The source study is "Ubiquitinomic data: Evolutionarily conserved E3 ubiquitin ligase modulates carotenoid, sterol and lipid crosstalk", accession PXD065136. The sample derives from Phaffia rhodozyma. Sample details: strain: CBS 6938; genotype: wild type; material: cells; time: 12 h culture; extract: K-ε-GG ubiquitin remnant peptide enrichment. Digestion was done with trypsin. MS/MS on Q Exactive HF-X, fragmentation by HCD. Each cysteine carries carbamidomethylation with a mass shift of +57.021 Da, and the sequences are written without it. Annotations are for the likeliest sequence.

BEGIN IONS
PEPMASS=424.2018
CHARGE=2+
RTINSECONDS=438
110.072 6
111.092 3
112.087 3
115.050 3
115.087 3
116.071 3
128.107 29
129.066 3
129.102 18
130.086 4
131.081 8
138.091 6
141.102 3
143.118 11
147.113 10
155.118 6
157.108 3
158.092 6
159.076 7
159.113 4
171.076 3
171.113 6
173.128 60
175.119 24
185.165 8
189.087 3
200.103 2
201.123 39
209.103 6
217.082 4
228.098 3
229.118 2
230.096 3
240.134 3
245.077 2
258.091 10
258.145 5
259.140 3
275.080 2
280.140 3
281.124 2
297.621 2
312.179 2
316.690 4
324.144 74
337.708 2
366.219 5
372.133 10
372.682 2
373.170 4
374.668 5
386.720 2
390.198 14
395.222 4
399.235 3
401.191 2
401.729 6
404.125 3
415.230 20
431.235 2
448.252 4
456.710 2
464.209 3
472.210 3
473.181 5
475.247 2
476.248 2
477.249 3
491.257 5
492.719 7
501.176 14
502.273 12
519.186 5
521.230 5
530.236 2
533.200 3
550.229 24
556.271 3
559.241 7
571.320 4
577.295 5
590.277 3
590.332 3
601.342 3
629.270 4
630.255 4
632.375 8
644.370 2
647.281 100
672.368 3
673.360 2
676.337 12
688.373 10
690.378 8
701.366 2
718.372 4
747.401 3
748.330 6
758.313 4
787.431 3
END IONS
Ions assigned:
129.102  y1-H2O
130.086  y1-NH3
147.113  y1
173.128  a2
201.123  b2
230.096  PC-CO internal
258.091  PC internal
258.145  y2-H2O
275.080  CN internal
324.144  y5 2+
372.133  PCN internal
373.170  y3-NH3
374.668  y6 2+
390.198  y3
404.125  CNE internal
473.181  TPCN internal
501.176  PCNE internal
533.200  y4-NH3
550.229  y4
629.270  y5-H2O
630.255  y5-NH3
647.281  y5
748.330  y6
Putative IDs:
1. VTPCNEK (99%)
Mods: only the fixed ones
Calculated mass: 846.3906 Da
Mass error: -1.8 ppm
Cleavages seen: 5 of 6
Protein match: Uncharacterized protein (A0A0F7SS99)
Organism: Phaffia rhodozyma
Measured neutral mass: 846.389 Da
Order not fixed by the main ion series: N5-E6
Apparently also in the isolation window: RLETATR (2+), giving y1 175.119, b3 399.235, y4 448.252, b5 571.320, y5 577.295, b6 672.368, y6 690.378